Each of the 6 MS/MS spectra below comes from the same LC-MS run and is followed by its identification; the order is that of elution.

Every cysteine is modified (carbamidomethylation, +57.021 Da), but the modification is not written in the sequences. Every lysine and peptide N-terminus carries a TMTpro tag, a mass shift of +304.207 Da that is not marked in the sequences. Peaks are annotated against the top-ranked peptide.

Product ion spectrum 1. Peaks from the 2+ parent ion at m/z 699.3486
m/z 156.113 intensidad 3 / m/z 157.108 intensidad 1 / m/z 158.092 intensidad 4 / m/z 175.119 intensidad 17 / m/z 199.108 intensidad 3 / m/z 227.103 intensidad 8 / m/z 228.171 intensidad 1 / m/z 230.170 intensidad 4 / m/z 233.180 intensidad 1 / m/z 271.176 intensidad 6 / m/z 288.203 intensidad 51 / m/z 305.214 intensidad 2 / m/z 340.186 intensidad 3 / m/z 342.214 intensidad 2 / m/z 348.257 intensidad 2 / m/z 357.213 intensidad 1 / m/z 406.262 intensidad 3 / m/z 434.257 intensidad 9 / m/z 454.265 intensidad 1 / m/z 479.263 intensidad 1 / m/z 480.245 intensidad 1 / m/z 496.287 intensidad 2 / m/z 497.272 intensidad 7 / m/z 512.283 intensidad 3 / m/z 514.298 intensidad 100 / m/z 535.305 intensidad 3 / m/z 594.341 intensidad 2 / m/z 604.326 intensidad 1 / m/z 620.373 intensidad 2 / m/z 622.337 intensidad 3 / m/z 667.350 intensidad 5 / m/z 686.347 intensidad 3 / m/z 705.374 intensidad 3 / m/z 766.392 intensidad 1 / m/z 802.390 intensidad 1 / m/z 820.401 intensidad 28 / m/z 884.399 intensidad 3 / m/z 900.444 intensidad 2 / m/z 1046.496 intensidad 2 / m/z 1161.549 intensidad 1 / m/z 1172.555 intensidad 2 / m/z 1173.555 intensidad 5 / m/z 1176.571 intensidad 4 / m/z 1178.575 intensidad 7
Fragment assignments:
157.108,y1-H2O
158.092,y1-NH3
175.119,y1
199.108,internal PE-CO
227.103,internal PE
271.176,y2-NH3
288.203,y2
305.214,cleaved tag
340.186,internal PEL
406.262,a1
434.257,b1
496.287,y4-H2O
497.272,y4-NH3
514.298,y4
535.305,b2
594.341,a3
604.326,b3-H2O
622.337,b3
667.350,precursor-CH4SO²⁺
705.374,b4-CH4SO
820.401,b5-CH4SO
884.399,b5
900.444,y8-CH4SO
1046.496,b7-CH4SO
Sequences that fit:
* ETSM(+15.99)DPELR - 99%
Order taken from the database: M4-D5, P6-E7

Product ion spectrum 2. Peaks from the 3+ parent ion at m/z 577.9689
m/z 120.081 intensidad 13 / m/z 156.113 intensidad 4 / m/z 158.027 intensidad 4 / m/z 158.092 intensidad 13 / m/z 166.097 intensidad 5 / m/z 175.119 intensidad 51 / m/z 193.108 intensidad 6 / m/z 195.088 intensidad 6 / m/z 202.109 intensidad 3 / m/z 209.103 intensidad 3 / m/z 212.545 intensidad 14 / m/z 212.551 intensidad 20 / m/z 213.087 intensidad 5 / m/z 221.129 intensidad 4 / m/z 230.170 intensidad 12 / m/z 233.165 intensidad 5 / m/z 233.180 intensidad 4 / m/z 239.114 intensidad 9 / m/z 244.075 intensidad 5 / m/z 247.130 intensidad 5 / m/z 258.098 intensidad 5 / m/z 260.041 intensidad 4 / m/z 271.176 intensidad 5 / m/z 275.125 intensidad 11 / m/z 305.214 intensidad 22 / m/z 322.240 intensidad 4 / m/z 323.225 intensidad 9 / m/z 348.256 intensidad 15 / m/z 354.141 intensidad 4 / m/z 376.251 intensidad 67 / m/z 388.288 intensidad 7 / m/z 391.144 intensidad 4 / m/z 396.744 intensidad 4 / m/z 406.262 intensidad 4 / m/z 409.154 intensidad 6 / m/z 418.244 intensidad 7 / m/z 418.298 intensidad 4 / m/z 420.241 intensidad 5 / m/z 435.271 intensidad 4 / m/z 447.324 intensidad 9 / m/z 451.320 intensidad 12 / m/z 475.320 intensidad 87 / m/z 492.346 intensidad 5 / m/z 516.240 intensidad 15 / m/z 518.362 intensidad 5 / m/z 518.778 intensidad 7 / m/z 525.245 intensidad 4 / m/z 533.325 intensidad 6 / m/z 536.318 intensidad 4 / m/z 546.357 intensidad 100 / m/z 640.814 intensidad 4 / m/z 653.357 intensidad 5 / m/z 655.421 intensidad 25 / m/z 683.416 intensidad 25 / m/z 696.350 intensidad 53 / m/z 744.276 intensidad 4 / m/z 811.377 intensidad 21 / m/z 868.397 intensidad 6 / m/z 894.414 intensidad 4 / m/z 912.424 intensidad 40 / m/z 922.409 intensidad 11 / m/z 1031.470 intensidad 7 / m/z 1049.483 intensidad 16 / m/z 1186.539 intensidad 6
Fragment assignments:
120.081,immonium F
158.092,y1-NH3
175.119,y1
209.103,internal AH
239.114,internal HT
247.130,internal HH-CO
271.176,y2-NH3
275.125,internal HH
305.214,cleaved tag
348.256,a1
354.141,internal HTD
376.251,b1
391.144,internal CTF-H2O
409.154,internal CTF
418.244,y3-NH3
435.271,y3
447.324,a2
475.320,b2
516.240,y8-H2O²⁺
518.362,a3
518.778,b7²⁺
525.245,y8²⁺
536.318,y4
546.357,b3
655.421,a4
683.416,b4
696.350,y5
811.377,y6
894.414,y7-H2O
912.424,y7
1031.470,y8-H2O
1049.483,y8
1186.539,y9
Sequences that fit:
* AVAHHTDCTFIR - 99%
Organism: Rattus norvegicus
Order taken from the database: F10-I11

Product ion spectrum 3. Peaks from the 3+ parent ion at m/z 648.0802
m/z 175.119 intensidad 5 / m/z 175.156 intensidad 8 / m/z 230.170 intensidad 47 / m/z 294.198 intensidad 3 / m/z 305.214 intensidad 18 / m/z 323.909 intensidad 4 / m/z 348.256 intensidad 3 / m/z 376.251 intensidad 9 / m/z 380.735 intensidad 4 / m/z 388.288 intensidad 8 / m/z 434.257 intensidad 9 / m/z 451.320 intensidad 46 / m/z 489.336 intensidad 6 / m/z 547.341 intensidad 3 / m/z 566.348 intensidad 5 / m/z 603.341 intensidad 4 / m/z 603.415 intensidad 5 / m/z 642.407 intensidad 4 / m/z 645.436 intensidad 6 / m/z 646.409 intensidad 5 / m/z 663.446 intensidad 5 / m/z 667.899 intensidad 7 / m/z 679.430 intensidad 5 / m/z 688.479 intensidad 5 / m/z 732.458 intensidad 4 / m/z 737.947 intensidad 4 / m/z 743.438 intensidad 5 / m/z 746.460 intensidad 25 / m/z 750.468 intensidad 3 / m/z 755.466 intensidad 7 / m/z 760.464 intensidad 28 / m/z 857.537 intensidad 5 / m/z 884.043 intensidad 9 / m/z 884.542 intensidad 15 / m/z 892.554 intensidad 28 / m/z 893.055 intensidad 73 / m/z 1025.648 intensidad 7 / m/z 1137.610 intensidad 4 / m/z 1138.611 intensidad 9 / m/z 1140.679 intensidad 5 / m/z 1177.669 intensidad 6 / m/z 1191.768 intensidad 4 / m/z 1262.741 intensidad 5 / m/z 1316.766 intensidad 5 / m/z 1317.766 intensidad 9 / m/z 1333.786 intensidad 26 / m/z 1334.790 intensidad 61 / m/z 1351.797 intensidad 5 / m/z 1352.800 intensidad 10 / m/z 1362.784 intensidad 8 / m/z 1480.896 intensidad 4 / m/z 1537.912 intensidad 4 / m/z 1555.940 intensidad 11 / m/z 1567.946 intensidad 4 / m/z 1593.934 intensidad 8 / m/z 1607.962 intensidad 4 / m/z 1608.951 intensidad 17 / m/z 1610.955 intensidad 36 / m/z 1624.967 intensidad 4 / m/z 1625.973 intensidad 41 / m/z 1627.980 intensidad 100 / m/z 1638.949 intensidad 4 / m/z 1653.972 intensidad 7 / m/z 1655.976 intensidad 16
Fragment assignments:
305.214,cleaved tag
348.256,a1
376.251,b1
380.735,b4²⁺
451.320,y1
489.336,b2
566.348,y2
642.407,precursor-NH3³⁺
645.436,b3
679.430,y3
737.947,b8-NH3²⁺
743.438,b4-NH3
746.460,b8²⁺
760.464,b4
Sequences that fit:
* ALRDAKLDK - 99%
Order taken from the database: A5-K6

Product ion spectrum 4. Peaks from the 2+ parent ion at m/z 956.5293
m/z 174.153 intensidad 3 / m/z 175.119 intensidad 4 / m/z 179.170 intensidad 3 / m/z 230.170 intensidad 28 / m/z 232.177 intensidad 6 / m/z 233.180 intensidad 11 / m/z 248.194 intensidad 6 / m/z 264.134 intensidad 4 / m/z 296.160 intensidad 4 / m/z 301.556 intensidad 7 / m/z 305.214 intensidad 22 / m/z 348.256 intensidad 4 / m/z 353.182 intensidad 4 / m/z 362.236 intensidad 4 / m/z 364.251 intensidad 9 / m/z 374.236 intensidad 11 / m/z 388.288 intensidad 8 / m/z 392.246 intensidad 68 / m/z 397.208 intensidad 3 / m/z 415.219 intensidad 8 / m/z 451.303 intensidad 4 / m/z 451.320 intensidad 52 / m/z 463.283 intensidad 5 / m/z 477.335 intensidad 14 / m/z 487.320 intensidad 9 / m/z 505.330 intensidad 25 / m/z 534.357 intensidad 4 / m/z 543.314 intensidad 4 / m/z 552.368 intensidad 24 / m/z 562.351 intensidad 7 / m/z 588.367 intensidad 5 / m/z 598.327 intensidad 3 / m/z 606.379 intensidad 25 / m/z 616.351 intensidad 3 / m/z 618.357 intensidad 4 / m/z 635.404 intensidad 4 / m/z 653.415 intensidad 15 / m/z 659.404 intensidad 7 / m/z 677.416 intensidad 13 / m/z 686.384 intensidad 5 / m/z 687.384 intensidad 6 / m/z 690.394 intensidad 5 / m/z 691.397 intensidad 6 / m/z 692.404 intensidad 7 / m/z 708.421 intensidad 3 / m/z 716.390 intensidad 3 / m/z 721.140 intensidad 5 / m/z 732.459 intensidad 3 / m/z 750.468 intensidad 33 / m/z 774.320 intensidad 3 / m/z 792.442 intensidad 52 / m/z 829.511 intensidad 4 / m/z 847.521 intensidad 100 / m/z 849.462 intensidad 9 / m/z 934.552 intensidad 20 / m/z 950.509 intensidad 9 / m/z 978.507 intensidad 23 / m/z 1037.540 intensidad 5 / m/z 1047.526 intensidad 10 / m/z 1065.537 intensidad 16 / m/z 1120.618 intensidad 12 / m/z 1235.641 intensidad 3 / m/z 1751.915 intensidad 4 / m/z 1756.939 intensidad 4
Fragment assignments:
296.160,internal PPT
305.214,cleaved tag
364.251,a1
392.246,b1
397.208,internal PPTT
451.320,y1
477.335,a2
487.320,b2-H2O
505.330,b2
534.357,y2-H2O
552.368,y2
588.367,b3-H2O
606.379,b3
635.404,y3-H2O
653.415,y3
659.404,b4-H2O
677.416,b4
732.459,y4-H2O
750.468,y4
792.442,b5
829.511,y5-H2O
847.521,y5
849.462,b6
934.552,y6
950.509,a7
978.507,b7
1037.540,a8
1047.526,b8-H2O
1065.537,b8
1120.618,y8
1235.641,y9
Sequences that fit:
* SITADGESPPTTK - 99%
Organism: Rattus norvegicus
Order taken from the database: none

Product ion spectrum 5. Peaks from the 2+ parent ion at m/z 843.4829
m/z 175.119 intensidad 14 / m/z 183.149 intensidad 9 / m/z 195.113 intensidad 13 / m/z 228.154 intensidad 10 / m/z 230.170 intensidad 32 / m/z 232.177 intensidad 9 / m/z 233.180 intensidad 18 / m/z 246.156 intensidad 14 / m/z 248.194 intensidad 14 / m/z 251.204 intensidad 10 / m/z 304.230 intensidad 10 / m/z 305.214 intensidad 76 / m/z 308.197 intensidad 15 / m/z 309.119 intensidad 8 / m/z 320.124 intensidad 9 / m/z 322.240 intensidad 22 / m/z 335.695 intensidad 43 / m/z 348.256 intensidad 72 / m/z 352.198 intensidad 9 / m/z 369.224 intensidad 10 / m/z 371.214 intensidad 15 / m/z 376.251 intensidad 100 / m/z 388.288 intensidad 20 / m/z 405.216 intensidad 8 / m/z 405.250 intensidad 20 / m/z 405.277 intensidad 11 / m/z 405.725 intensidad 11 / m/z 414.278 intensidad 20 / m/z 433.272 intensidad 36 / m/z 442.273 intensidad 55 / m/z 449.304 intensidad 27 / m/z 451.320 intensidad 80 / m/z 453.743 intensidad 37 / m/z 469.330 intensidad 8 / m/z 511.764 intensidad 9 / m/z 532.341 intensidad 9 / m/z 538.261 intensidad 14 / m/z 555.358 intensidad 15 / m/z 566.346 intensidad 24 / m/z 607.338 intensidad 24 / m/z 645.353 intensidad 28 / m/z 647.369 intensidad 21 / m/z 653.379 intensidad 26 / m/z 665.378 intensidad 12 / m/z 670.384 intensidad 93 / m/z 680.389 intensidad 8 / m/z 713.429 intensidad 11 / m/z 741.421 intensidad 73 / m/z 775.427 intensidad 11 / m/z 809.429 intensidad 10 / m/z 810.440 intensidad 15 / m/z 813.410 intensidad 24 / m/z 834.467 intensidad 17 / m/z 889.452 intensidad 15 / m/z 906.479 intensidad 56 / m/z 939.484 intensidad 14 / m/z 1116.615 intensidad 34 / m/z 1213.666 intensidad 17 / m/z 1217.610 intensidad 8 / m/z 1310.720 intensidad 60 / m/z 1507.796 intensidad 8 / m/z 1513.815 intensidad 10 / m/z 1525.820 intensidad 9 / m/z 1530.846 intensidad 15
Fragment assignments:
175.119,y1
305.214,cleaved tag
308.197,internal PPI
348.256,a1
352.198,y3-NH3
369.224,y3
376.251,b1
405.216,y8²⁺
405.250,internal PPPI
453.743,y9²⁺
538.261,internal PPGSQA
607.338,y12²⁺
809.429,y8
889.452,y9-NH3
906.479,y9
1116.615,y11
1213.666,y12
1310.720,y13
Sequences that fit:
* APPPIPPGSQAPPR - 99%
Organism: Rattus norvegicus
Order taken from the database: P4-I5, P7-A11

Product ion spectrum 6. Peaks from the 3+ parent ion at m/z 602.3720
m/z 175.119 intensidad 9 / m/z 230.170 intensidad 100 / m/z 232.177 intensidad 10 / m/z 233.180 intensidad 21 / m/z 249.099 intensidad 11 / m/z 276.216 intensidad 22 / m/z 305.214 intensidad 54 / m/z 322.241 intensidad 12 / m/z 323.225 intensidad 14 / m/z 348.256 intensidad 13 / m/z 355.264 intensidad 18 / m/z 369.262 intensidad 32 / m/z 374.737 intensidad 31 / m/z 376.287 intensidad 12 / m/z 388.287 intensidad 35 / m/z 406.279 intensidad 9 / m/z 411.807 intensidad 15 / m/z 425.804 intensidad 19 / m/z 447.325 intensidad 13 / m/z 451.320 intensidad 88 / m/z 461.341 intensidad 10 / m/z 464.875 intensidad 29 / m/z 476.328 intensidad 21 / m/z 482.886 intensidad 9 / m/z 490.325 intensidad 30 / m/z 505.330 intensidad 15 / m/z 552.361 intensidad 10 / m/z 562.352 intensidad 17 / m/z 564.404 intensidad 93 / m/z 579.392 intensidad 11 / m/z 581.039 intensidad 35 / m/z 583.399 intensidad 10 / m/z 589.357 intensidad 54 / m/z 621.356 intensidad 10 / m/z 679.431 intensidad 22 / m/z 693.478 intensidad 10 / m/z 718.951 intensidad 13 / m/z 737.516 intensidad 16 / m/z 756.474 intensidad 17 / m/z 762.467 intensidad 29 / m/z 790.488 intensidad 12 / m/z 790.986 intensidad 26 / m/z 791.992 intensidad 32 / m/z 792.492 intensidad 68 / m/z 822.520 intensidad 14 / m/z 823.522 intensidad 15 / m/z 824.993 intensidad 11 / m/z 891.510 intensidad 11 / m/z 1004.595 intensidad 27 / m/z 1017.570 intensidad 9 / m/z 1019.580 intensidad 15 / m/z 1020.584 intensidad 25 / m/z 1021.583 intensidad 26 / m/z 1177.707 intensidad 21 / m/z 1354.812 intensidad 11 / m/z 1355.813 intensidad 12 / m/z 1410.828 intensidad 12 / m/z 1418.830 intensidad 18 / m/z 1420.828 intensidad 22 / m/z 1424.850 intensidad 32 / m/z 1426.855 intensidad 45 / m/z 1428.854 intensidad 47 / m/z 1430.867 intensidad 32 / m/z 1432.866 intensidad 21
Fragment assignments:
305.214,cleaved tag
369.262,b1²⁺
425.804,b2²⁺
451.320,y1
490.325,b3²⁺
564.404,y2
581.039,precursor-CH4SO³⁺
621.356,b5²⁺
679.431,y3
737.516,b1
762.467,y4-CH4SO
891.510,y5-CH4SO
1004.595,y6-CH4SO
1177.707,b5-CH4SO
Sequences that fit:
* KLEM(+15.99)DLK - 99%
Organism: Rattus norvegicus
Order taken from the database: none

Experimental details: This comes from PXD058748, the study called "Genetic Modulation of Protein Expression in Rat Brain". The biological material was derived from Rattus norvegicus. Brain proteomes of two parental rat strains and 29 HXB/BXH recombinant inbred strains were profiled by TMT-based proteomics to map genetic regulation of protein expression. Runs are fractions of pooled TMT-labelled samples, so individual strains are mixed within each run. Sample details: material: whole brain. Digested with trypsin. Instrument and fragmentation method: Orbitrap Fusion, HCD.